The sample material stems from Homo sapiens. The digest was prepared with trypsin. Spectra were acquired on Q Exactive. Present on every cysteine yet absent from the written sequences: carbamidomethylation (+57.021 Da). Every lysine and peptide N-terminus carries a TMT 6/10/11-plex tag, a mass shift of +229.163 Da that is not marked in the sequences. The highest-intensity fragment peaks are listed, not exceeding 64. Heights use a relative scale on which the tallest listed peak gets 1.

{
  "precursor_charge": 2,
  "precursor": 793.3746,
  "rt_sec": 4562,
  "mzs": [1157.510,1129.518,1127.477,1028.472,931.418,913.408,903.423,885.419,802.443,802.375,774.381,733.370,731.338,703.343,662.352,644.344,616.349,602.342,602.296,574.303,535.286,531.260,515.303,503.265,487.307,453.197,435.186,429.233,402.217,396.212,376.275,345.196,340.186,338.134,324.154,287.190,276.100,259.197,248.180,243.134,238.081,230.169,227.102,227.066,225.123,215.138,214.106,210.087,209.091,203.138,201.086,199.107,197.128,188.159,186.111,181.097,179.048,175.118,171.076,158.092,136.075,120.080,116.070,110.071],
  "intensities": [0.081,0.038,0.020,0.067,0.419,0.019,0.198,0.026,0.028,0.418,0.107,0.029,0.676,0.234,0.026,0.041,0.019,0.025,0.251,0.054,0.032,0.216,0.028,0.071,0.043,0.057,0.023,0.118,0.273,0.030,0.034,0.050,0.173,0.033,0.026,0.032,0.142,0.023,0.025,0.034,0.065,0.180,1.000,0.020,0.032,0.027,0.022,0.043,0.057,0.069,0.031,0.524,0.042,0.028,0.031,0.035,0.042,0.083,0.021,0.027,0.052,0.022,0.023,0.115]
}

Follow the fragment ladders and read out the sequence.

For the precursor at m/z 793.3746 in charge state 2+, the neutral mass is 1584.735 Da.

b ions: N-terminus first, starting mass one proton (1.007):
b1 287.190: +286.183 = G with the terminal +229.16
b2 402.217: +115.027 = D
b3 531.260: +129.043 = E
b4 602.296: +71.036 = A
b5 731.338: +129.042 = E
b6 802.375: +71.037 = A
b7 931.418: +129.043 = E
b8 1028.472: +97.054 = P
b9 1157.510: +129.038 = E
Gap from the last b ion to MH+ - H2O: 410.22 = residues not identified by this step

So far the sequence reads GDEAEAEPE<410.22>, with masses in place of the unread parts.

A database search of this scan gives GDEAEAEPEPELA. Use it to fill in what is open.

- PELA: calculated 410.217, observed 410.22
The peptide's calculated mass is 1584.736 Da.

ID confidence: very high, 99%
Identified fragments: {"203.138": "y2", "429.233": "y4", "287.190": "b1", "402.217": "b2", "531.260": "b3", "602.296": "b4", "731.338": "b5", "802.375": "b6", "931.418": "b7", "1028.472": "b8", "1157.510": "b9", "913.408": "b7-H2O", "259.197": "a1", "503.265": "a3", "574.303": "a4", "703.343": "a5", "774.381": "a6", "903.423": "a7", "1129.518": "a9", "199.107": "internal-EP-CO", "201.086": "internal-EA", "209.091": "internal-EP-H2O", "215.138": "internal-EL-CO", "225.123": "internal-EL-H2O", "227.102": "internal-EP", "243.134": "internal-EL", "324.154": "internal-PEP", "340.186": "internal-PEL", "453.197": "internal-EPEP", "230.169": "cleaved tag"}